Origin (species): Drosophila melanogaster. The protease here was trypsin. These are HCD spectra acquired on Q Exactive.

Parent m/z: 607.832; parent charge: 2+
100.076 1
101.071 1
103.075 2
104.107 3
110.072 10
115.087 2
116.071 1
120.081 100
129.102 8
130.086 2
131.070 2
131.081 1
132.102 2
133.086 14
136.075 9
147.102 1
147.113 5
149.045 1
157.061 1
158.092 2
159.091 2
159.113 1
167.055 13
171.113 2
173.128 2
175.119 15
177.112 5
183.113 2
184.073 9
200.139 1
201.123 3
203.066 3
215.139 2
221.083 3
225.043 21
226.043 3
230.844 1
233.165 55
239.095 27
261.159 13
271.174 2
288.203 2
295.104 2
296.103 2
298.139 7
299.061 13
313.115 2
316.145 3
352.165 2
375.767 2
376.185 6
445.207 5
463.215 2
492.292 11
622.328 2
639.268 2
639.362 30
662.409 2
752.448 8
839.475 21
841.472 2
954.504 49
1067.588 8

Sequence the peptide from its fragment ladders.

The precursor appears at m/z 607.832 with charge 2+; its neutral mass is 1213.649 Da.

The y series goes from the C-terminus, and its starting value is water plus a proton (19.018):
y1 175.119: +156.101 = R
y2 288.203: +113.084 = L/I
y4 492.292: +204.089 = tentatively F + G, order unknown
y5 639.362: +147.070 = F
y6 752.448: +113.086 = L/I
y7 839.475: +87.027 = S
y8 954.504: +115.029 = D
y9 1067.588: +113.084 = L/I
Interval from the last y ion to the full peptide (MH+): 147.07 = F

b series, reading in from the N-terminus, initial value a proton (1.007):
b2 261.159: +260.152 = tentatively F + L/I, order unknown
b3 376.185: +115.026 = D
b4 463.215: +87.030 = S

That gives FLDSLF[204.089]LR; these steps do not settle the rest. L is written for L/I.

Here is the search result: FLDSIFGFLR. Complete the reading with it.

The gap of 204.089 is GF, calculated 204.090.
Calculated mass 1213.650 Da; observed 1213.649 Da.

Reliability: confident, 99%
Annotation: 120.081 immonium F | 158.092 y1-NH3 | 173.128 int SI-CO | 175.119 y1 | 183.113 int SI-H2O | 201.123 int SI | 203.066 int DS | 233.165 a2 | 261.159 b2 | 271.174 y2-NH3 | 288.203 y2 | 352.165 int FGF | 376.185 b3 | 445.207 b4-H2O | 463.215 b4 | 492.292 y4 | 622.328 y5-NH3 | 639.362 y5 | 752.448 y6 | 839.475 y7 | 954.504 y8 | 1067.588 y9